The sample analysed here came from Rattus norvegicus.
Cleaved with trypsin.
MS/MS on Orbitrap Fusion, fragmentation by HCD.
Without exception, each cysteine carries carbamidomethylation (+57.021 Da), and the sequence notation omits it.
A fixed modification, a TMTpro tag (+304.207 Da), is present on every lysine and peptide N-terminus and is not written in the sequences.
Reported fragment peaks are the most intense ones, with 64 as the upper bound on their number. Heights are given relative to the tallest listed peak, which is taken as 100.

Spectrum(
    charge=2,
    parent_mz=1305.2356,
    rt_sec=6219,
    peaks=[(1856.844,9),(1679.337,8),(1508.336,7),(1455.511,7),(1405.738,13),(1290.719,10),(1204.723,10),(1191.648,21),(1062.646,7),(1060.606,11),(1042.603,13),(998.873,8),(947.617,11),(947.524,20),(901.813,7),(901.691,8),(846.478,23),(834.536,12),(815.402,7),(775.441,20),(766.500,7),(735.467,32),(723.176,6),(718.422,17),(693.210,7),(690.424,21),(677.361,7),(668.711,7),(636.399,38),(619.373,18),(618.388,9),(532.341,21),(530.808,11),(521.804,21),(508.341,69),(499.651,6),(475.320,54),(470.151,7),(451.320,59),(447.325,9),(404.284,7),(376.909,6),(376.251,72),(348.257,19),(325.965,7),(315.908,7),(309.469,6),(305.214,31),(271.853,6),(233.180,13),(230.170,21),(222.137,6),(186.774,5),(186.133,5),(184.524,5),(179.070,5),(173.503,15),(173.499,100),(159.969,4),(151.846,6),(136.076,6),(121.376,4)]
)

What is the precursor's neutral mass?
Neutral mass = 2 × (m/z − 1.00728) = 2608.457 Da.

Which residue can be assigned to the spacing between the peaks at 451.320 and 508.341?
Peak-to-peak difference 57.021; matches glycine (G), residue mass 57.021.

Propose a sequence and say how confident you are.
AVGWGATIMVDAADLVVQGK
Probability correct: 99%

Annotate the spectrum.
{"376.25": "b1", "508.34": "y2", "451.32": "y1", "475.32": "b2", "636.40": "y3", "735.47": "y4", "305.21": "tag ion", "846.48": "b6", "532.34": "b3", "1191.65": "b9", "690.42": "a4", "775.44": "b5", "947.52": "b7", "348.26": "a1", "619.37": "y3-NH3", "718.42": "b4", "1405.74": "b11", "1042.60": "b8-H2O", "834.54": "y5", "947.62": "y6", "1060.61": "b8", "1204.72": "y9", "1290.72": "b10", "447.33": "a2", "618.39": "y3-H2O", "1062.65": "y7"}